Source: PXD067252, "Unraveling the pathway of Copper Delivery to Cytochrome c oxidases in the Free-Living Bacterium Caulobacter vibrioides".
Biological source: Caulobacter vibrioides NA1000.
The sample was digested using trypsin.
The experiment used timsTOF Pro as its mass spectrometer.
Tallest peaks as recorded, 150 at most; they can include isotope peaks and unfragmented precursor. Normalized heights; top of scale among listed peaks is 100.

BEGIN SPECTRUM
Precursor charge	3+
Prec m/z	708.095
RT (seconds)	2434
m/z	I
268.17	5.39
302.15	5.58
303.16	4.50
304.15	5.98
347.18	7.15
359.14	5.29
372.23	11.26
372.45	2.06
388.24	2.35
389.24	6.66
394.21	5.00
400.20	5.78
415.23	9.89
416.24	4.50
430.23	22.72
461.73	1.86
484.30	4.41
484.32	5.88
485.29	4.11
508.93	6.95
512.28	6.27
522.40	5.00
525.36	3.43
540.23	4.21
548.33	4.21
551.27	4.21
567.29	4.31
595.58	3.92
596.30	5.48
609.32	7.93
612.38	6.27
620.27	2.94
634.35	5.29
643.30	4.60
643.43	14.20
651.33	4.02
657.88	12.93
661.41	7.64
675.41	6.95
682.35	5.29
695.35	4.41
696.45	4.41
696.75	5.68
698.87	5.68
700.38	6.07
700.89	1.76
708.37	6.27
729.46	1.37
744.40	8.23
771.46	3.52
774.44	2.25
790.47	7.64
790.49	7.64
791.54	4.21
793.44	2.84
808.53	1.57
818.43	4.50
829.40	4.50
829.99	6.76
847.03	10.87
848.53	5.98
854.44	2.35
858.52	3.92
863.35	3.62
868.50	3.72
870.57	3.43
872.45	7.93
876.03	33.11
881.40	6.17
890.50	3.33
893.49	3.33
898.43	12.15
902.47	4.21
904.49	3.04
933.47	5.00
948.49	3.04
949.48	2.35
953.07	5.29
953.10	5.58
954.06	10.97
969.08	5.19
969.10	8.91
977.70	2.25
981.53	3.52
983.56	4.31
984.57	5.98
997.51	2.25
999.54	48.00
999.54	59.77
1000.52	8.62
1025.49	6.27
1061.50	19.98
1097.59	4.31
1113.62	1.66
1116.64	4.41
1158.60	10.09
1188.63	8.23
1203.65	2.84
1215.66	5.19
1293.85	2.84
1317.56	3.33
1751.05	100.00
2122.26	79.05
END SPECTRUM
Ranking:
- VSGKPLLLLYRPEILPDAK (0.90)
Modified residues: none
Molecular formula: C100H168N24O26
Cleavages seen: 5 of 18
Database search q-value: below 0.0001
Protein match: Glycosyltransferase family 99 protein WbsX (CCNA_00669, A0A0H3C4C1)
Neutral mass: 2121.263 Da
Labelled peaks: y_4 (430.23), y_11++ (657.88), y_15 (1751.05), y_15++ (876.03), b_4 (372.23), b_8 (808.53), b_14++ (790.49), b_15++ (847.03), b_17++ (953.07), b_11-NH3++ (612.38), parent (2122.26)